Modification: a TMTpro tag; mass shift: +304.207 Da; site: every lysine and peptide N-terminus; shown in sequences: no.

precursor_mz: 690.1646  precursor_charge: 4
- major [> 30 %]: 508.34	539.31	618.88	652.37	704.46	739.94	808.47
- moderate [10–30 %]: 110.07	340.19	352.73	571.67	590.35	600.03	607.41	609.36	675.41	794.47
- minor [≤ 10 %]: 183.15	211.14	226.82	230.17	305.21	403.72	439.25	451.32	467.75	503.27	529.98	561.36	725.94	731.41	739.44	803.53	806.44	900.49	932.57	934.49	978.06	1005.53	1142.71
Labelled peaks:
- H immonium, 110.07
- int PI-CO, 183.15
- int PI, 211.14
- intact tag, 305.21
- int PIE, 340.19
- y4++, 352.73
- int PIEV, 439.25
- y1+, 451.32
- y2+, 508.34
- b9+++, 539.31
- b5++, 561.36
- b10+++, 571.67
- b3+, 590.35
- y3+, 607.41
- b11+++, 609.36
- b6++, 618.88
- b12+++, 652.37
- y4+, 704.46
- b8++, 739.94
- y5+, 803.53
- b9++, 808.47
- y6+, 932.57
- b12++, 978.06
- y8+, 1142.71
Best hit: GLDVKDLEHPIEVPVGK [almost certain]
PTMs: only the fixed ones
Calculated mass: 2756.6258 Da
Share of listed intensity explained: 80%
Backbone bonds with an ion: 12 of 16
Residues whose order the peaks leave open: G1-D3, V4-K5, L7-E8

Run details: The protein sample was treated with trypsin for digestion. Which instrument? Orbitrap Fusion Lumos.